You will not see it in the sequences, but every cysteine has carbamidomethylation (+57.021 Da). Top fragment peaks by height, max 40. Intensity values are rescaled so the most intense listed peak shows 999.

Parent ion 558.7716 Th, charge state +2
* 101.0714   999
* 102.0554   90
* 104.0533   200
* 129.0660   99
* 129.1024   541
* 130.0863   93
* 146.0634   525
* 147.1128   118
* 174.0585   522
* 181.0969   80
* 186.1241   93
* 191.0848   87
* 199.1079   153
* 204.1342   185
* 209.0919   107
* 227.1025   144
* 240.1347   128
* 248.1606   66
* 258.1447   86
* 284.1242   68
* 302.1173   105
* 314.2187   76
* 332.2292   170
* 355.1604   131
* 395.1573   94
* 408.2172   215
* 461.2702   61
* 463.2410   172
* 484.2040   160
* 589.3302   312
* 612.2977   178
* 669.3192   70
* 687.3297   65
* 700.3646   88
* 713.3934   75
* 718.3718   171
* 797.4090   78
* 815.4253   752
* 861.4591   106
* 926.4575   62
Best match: [Acetyl]-MQPEGAEKGK
Confidence in the match: secure
Molecular formula: C46H77N13O17S | Mass error: +0.5 ppm | Intensity explained: 90% | Backbone bonds with an ion: 8 of 9 | Protein match: Aquaporin-9 (AQP9, O43315) | Location: 1-10 | Protein's organism: Homo sapiens | Precursor neutral mass: 1115.529 Da
Peak identities:
101.0714,immonium Q
102.0554,immonium E
104.0533,immonium M
129.0660,GA internal
129.1024,y1-18
130.0863,y1-17
146.0634,a1
147.1128,y1
174.0585,b1
186.1241,y2-18
199.1079,PE-28 internal
204.1342,y2
209.0919,PE-18 internal
227.1025,PE internal
258.1447,y5-17(2+)
284.1242,PEG internal
302.1173,b2
314.2187,y3-18
332.2292,y3
355.1604,QPE internal
408.2172,y8(2+)
461.2702,y4
463.2410,y9-18(2+)
484.2040,PEGAE internal
589.3302,y6
612.2977,PEGAEK internal
700.3646,y7-18
718.3718,y7
797.4090,y8-18
815.4253,y8
926.4575,y9-17

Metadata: The sample originates from Homo sapiens. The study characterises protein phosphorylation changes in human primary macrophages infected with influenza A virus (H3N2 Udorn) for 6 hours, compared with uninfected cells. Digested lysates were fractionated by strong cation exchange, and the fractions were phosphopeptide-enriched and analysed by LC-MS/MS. Recorded for this sample: material: primary macrophages; treatment: influenza A virus infection (H3N2 Udorn); time: 6 h; extract: phosphopeptide enrichment (iron affinity); method: Q Exactive positive DDA top10 HCD, 110 min gradient. The sample was digested using trypsin. The experiment used HCD for fragmentation.